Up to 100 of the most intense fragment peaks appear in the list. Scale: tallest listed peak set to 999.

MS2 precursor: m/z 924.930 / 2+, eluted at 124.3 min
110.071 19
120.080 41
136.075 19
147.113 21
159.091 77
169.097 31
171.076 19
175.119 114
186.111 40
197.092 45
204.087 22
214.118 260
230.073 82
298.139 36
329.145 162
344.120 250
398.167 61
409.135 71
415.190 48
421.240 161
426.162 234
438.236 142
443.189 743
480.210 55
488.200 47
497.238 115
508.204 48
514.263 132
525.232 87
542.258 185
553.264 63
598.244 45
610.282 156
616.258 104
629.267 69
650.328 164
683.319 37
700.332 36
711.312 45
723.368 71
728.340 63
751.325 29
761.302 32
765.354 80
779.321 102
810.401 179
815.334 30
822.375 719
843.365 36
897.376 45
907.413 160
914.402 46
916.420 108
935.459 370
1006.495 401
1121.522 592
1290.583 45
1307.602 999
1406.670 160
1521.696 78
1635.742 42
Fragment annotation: 175.119 y1; 650.328 y5; 765.354 y6; 822.375 y7; 935.459 y8; 1006.495 y9; 1121.522 y10; 1307.602 y11; 1406.670 y12; 1521.696 y13; 1635.742 y14; 214.118 b2; 443.189 b4; 542.258 b5; 728.340 b6; 843.365 b7; 914.402 b8; 1290.583 y11-NH3; 197.092 b2-NH3; 426.162 b4-NH3; 525.232 b5-NH3; 711.312 b6-NH3; 897.376 b8-NH3; 514.263 a5; 916.420 parent-NH3^2+; 329.145 int(NDV); 344.120 int(NND); 120.080 F immonium; 159.091 W immonium
Proposed sequence: VNNDVWDALGDNDFVR
Assignment confidence: 0.99
Share of listed intensity explained: 75%
Stretches of unproven order: V1-N2, N12-V15

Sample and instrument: The sample was taken from Heligmosomoides polygyrus bakeri. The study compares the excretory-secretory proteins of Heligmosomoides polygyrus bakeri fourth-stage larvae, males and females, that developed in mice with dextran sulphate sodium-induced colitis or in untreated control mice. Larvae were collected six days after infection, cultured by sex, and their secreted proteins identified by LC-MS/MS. Digestion was done with trypsin. The experiment used LTQ Orbitrap Elite as its mass spectrometer.